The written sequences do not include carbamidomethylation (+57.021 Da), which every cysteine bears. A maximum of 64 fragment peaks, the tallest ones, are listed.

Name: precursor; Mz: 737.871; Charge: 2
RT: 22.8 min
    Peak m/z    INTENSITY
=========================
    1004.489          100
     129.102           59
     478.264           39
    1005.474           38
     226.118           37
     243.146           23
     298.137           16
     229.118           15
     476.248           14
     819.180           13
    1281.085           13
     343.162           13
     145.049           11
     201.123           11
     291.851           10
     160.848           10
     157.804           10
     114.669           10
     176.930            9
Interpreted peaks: 129.10 [y1-H2O]; 201.12 [a2]; 229.12 [b2]; 298.14 [internal PEA]; 343.16 [b3]; 1004.49 [y10]
Peptide candidates:
- VENKPEASESVTGK - 0.60

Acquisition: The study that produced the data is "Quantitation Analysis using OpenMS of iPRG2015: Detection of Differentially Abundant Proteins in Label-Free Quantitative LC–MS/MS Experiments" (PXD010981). The analysed material came from Saccharomyces cerevisiae. Recorded for this sample: strain: S288c (ATCC 204508); material: tryptic digest of whole cells with spiked-in protein digests; spike-in mixture: sample 1. Proteolysis was carried out with trypsin. Spectra from Q Exactive, fragmentation method HCD.